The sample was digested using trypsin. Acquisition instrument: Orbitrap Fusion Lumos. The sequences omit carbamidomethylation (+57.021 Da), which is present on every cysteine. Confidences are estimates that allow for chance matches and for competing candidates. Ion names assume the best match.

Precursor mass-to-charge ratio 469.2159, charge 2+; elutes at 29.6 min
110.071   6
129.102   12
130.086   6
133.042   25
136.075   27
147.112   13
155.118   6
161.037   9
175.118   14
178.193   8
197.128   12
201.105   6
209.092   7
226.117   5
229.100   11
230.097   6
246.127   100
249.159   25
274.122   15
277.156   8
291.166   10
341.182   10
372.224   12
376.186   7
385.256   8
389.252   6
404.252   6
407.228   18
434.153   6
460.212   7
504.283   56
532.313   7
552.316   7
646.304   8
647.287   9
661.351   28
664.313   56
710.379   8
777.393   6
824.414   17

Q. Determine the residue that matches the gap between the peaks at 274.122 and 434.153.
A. The difference is 160.031, which corresponds to cysteine (C) with carbamidomethylation, residue mass 160.031.

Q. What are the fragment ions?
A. 147.112 [y1 +K]; 407.228 [y3 +PY]; 504.283 [y4 +P]; 664.313 [y5 +C]; 777.393 [y6 +I]; 274.122 [b2 +CI]; 434.153 [b3 +C]; 129.102 [y1-H2O]; 130.086 [y1-NH3]; 647.287 [y5-NH3]; 133.042 [a1]; 246.127 [a2]; 460.212 [prec-H2O(2+)]; 136.075 [imm. Y]

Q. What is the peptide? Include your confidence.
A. CICPPYK
ID confidence: high, 99%
Looks chimeric with: LYEQLSGK (2+, m/z 469.25): 277.156 [b2]; 291.166 [y3]; 404.252 [y4]; 661.351 [y6]; 824.414 [y7]